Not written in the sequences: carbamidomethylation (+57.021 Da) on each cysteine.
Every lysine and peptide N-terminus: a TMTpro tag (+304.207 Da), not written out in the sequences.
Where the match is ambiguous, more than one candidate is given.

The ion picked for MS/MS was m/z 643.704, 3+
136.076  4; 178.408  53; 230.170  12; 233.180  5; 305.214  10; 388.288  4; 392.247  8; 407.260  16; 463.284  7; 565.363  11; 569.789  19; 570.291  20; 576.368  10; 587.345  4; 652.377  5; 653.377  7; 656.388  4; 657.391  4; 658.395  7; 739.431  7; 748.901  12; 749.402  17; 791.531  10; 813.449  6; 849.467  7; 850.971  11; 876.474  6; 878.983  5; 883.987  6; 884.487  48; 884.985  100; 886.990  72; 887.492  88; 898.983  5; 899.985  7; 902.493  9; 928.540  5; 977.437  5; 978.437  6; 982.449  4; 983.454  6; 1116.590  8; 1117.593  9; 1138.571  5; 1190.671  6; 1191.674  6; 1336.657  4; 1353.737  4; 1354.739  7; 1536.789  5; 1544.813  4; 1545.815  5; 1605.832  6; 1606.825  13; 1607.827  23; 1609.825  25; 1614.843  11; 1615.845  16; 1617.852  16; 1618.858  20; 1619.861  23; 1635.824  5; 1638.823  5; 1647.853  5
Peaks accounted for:
* 565.363 = y3
* 791.531 = y5
* 928.540 = y6
* 1190.671 = y8
* 1353.737 = y9
* 392.247 = b1
* 463.284 = b2
* 576.368 = b3
* 739.431 = b4
* 902.493 = b5
* 1138.571 = b7
* 884.487 = b5-H2O
* 136.076 = imm Y
* 305.214 = intact tag
* 1191.674 = y8+i
* 1354.739 = y9+i
Peptide: SALYYVDLIGGK with a sodium ion in place of a proton (+21.982 Da); the site is not settled
Match probability: 90%
Other possibilities: none found
From protein: Acylamino-acid-releasing enzyme (APEH, P13798) | Location: 280-291

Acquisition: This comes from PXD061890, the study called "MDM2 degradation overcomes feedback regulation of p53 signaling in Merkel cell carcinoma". Species: Homo sapiens. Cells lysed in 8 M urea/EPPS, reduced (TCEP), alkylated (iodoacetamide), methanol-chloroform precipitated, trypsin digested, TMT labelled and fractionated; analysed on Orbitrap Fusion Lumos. Protease used: trypsin. Fragmentation: HCD; instrument: Orbitrap Fusion Lumos.